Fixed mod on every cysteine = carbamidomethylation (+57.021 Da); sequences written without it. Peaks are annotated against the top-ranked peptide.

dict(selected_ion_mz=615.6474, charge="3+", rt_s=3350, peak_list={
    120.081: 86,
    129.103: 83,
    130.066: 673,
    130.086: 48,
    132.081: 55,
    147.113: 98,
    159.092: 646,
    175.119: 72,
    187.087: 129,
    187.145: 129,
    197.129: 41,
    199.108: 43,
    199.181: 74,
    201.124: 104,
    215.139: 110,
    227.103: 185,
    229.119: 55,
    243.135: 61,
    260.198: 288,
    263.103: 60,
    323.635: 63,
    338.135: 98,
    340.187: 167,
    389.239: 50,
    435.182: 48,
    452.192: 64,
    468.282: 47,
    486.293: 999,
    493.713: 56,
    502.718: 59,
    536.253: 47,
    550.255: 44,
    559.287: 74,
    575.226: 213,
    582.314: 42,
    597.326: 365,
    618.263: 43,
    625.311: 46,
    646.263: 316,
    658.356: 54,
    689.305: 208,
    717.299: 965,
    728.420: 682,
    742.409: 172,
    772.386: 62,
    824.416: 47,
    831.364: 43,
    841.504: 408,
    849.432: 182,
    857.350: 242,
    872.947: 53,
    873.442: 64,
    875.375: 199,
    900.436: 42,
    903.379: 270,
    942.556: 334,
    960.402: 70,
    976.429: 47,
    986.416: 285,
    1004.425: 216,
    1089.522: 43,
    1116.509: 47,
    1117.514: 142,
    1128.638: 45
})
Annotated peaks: 147.113 [y1], 260.198 [y2], 389.239 [y3], 486.293 [y4], 728.420 [y6], 841.504 [y7], 942.556 [y8], 1128.638 [y9], 575.226 [b4], 646.263 [b5], 323.635 [b5^2], 717.299 [b6], 903.379 [b7], 452.192 [b7^2], 1004.425 [b8], 502.718 [b8^2], 1117.514 [b9], 129.103 [y1-H2O], 130.086 [y1-NH3], 468.282 [y4-H2O], 597.326 [y5-H2O], 986.416 [b8-H2O], 493.713 [b8-H2O^2], 550.255 [b9-H2O^2], 689.305 [a6], 976.429 [a8], 1089.522 [a9], 187.145 [int. TL-CO], 197.129 [int. TL-H2O], 199.108 [int. EP-CO], 215.139 [int. TL], 227.103 [int. EP], 243.135 [int. LE], 340.187 [int. LEP], 159.092 [Imm-W]
Peptide call: RCQ[Deamidated]EAAWTLLEPELK
Chance of being right: 99%
Modified residues: deamidation on Q3
From protein: Interleukin-27 receptor subunit alpha (IL27RA, Q6UWB1)
Observed mass: 1843.920 Da
Residues the ladder does not order: R1-E4, L10-E11

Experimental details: Source species: Homo sapiens. Proteins were cut into peptides with trypsin. For these spectra the fragmentation method was HCD.